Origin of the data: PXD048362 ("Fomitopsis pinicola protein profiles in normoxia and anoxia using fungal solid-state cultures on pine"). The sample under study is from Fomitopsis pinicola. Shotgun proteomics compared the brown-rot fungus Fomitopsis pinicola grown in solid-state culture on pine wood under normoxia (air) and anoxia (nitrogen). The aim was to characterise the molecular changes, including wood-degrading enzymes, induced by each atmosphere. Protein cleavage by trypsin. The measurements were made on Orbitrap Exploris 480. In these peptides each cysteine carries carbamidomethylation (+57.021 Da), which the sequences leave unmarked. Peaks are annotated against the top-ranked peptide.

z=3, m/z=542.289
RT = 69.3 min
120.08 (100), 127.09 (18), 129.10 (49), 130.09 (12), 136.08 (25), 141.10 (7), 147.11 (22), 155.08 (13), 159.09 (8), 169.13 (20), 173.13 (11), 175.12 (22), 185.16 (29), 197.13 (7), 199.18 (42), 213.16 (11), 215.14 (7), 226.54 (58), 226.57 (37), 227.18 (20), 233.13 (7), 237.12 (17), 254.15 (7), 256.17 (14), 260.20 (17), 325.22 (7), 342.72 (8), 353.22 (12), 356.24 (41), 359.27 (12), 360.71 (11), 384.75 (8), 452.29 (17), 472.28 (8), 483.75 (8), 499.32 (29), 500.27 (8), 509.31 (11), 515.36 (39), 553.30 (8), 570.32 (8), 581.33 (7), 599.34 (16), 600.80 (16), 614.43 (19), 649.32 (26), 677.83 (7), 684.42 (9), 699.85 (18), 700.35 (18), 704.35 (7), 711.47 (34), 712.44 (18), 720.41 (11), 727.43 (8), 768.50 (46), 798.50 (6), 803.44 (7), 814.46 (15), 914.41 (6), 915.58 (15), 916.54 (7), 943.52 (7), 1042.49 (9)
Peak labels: y1 175.12 | y5 720.41 | y5^2 360.71 | y7^2 483.75 | y9^2 600.80 | y10^2 649.32 | y11^2 699.85 | b2 227.18 | b5-18 570.32 | a2 199.18 | imm F 120.08 | imm Y 136.08 | y11^2 isotope 700.35
Best hit: IITPYAMDFELRR
How sure: firm
PTMs: none
Theoretical neutral mass: 1623.8443 Da
Bond coverage: 6 of 12
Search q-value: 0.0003
From protein: PAS domain-containing protein (FOMPIDRAFT_1032339, S8DZE2)
Protein positions: 126-138
Probable co-eluting peptide: IVKEEIFGPVGVVIK, charge 3, m/z 543.00; its peaks: y1 147.11 | b2 213.16 | y2 260.20 | y3 359.27 | y5 515.36 | y6 614.43 | y8 768.50